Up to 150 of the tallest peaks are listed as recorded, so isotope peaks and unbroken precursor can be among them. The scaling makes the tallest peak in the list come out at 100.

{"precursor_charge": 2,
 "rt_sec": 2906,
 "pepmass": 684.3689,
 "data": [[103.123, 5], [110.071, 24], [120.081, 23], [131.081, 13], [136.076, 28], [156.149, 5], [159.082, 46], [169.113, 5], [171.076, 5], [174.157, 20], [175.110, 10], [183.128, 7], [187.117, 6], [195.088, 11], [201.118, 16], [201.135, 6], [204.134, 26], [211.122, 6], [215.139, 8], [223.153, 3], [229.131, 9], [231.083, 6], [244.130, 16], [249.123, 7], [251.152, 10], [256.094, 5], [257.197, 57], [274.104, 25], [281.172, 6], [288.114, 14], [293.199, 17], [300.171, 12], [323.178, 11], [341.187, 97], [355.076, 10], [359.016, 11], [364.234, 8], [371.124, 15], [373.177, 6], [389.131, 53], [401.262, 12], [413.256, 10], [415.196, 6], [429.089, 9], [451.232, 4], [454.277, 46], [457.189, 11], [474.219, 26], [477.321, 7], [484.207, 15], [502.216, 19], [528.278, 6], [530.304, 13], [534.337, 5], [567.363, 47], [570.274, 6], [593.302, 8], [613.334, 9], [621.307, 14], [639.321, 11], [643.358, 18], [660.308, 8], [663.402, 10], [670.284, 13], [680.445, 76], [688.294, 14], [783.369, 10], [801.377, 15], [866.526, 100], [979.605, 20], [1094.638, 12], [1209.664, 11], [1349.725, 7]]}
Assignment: TGDDLWLIIHGK (99%)
Calculated mass: 1366.7245 Da
Mass error: -0.9 ppm
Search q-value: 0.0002
Observed mass: 1366.723 Da
Stretches of unproven order: T1-G2, I9-H10, G11-K12
Peak identities:
110.071 imm(H)
131.081 a2
195.088 int. HG
204.134 y2
251.152 int. IH
256.094 b3-H2O
274.104 b3
300.171 int. LW
364.234 int. IIH
371.124 b4-H2O
389.131 b4
413.256 int. LWL
415.196 int. DLW
454.277 y4
474.219 a5
477.321 int. LIIH
484.207 b5-H2O
502.216 b5
567.363 y5
670.284 b6-H2O
680.445 y6
688.294 b6
783.369 b7-H2O
801.377 b7
866.526 y7
979.605 y8
1094.638 y9
1209.664 y10

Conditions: Digestion protease: trypsin.